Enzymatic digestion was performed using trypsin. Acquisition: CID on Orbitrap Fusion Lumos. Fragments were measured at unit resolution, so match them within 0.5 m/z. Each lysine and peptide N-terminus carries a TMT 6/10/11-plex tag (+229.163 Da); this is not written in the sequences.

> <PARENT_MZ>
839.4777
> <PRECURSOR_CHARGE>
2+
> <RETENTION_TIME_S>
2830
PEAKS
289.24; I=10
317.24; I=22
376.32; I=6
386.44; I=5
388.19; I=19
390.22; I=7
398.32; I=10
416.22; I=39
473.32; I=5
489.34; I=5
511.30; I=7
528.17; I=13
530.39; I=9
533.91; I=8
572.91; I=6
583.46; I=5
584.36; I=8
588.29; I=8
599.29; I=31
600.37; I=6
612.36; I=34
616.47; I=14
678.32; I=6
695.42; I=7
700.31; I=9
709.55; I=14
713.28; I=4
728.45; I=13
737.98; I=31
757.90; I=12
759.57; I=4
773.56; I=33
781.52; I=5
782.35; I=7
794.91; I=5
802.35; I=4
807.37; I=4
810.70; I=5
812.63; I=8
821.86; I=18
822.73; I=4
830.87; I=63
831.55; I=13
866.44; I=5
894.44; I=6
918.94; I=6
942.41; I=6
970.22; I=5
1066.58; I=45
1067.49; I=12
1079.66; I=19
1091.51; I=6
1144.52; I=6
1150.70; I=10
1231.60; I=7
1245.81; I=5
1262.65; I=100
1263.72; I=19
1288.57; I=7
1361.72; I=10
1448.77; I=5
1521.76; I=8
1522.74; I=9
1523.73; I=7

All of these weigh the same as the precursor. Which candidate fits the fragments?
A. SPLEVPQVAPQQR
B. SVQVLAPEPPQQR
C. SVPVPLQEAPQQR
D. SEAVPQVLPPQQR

Chosen: C (SVPVPLQEAPQQR).

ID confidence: 99%
Marked peaks: 1262.65 [y11], 830.87 [precursor-H2O++], 1066.58 [y9], 416.22 [b2], 612.36 [b4], 599.29 [y5], 317.24 [b1], 1263.72 [y11 isotope], 388.19 [a2], 1079.66 [b8], 709.55 [b5], 528.17 [y4], 728.45 [y6], 1067.49 [y9 isotope], 1150.70 [b9], 1361.72 [y12], 398.32 [b2-H2O], 289.24 [a1], 584.36 [a4], 533.91 [y9++], 511.30 [y4-NH3], 600.37 [y5 isotope], 583.46 [y10++]